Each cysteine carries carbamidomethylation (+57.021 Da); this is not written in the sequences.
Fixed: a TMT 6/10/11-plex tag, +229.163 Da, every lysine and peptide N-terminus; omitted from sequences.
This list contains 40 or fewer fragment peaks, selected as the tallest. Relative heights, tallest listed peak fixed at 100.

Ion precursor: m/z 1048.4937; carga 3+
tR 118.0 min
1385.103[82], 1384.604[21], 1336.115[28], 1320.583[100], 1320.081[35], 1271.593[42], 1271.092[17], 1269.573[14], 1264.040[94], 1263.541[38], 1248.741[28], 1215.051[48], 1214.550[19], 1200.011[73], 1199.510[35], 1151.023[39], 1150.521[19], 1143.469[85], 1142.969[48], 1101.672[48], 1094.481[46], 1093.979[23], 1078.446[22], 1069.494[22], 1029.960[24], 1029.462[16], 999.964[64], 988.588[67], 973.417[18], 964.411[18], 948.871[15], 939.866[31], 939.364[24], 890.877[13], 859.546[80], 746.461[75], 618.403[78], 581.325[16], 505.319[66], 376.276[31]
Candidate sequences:
1) HVDQMNDAES(ph)EDNTFLELQLEK (65%)
2) HVDQMNDAESEDNT(ph)FLELQLEK (30%)
The peaks do not settle the modification site.
Species: Plasmodium falciparum
Peak identities (top candidate): b20²⁺ iso1 (1320.583), b19²⁺ iso1 (1264.040), b17²⁺ iso1 (1143.469), y5 (859.546), y3 (618.403), y4 (746.461), b18²⁺ iso1 (1200.011), y6 (988.588), y2 (505.319), y7 (1101.672), b17²⁺ (1142.969), b19-H3PO4²⁺ iso1 (1215.051), b17-H3PO4²⁺ iso1 (1094.481), b20-H3PO4²⁺ iso1 (1271.593), b18-H3PO4²⁺ iso1 (1151.023), b19²⁺ (1263.541), b18²⁺ (1199.510), b20²⁺ (1320.081), y1 (376.276), b14-H2O²⁺ iso1 (939.866), y8 (1248.741), b16-H3PO4²⁺ iso1 (1029.960), b14-H2O²⁺ (939.364), b17-H3PO4²⁺ (1093.979), b7 (1069.494), b16²⁺ (1078.446), b21²⁺ (1384.604), b18-H3PO4²⁺ (1150.521), b19-H3PO4²⁺ (1214.550), b20-H3PO4²⁺ (1271.092), b3 (581.325), b16-H3PO4²⁺ (1029.462), b9 (1269.573)

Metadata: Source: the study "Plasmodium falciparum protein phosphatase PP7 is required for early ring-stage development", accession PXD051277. Organism(s): Plasmodium falciparum 3D7. The sample: strain: 3D7 DiCre PP7-HA:loxP; material: schizonts (saponin-lysed parasite pellet); medium: RPMI 1640 with Albumax II in human erythrocytes; extract: SMOAC phosphopeptide enrichment, basic reversed-phase fractionation; tmt channels: vehicle (DMSO) vs rapamycin-induced PP7 disruption, 5 each; fraction: fraction 4. Protease for the digest: trypsin. Note that the data were acquired on Orbitrap Eclipse with CID fragmentation.